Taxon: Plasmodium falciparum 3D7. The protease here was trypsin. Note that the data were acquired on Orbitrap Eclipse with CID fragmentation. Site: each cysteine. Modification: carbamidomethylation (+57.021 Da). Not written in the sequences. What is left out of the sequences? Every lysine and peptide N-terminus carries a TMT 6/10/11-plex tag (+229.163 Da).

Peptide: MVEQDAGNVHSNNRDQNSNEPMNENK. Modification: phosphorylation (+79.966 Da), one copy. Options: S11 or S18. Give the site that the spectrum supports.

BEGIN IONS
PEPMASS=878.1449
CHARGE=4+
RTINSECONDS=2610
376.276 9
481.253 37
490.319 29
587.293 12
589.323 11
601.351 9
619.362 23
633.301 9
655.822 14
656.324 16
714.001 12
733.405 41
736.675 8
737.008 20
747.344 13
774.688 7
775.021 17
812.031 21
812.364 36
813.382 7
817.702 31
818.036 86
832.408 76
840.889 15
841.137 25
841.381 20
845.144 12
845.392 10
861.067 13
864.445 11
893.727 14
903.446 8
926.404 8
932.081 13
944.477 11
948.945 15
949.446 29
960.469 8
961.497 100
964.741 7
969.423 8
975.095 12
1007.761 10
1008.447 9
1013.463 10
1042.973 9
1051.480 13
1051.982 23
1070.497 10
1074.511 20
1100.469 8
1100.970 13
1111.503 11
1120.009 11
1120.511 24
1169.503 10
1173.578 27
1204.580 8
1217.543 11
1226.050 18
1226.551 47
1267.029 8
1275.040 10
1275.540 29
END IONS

The modification resides on S18; written in full, MVEQDAGNVHSNNRDQNS(ph)NEPMNENK. The fragment evidence, b13 2+ at 813.382 and b15 2+ at 948.945, agrees with S18 but not with S11.

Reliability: secure, 98%
Peak annotations: 376.276: y1; 481.253: y6 2+; 490.319: y2; 589.323: b3; 601.351: y3-H2O; 619.362: y3; 655.822: b10 2+; 656.324: b10 2+ iso1; 733.405: y4; 813.382: b13 2+; 832.408: b5; 864.445: y5; 903.446: b6; 944.477: y6-NH3; 948.945: b15 2+; 949.446: b15 2+ iso1; 960.469: b7; 961.497: y6; 1051.480: y16-H3PO4 2+; 1051.982: y16-H3PO4 2+ iso1; 1074.511: b8; 1100.469: y16 2+; 1100.970: y16 2+ iso1; 1120.009: y17-H3PO4 2+; 1120.511: y17-H3PO4 2+ iso1; 1173.578: b9; 1204.580: y8; 1226.050: b20-H3PO4 2+; 1226.551: b20-H3PO4 2+ iso1; 1275.040: b20 2+; 1275.540: b20 2+ iso1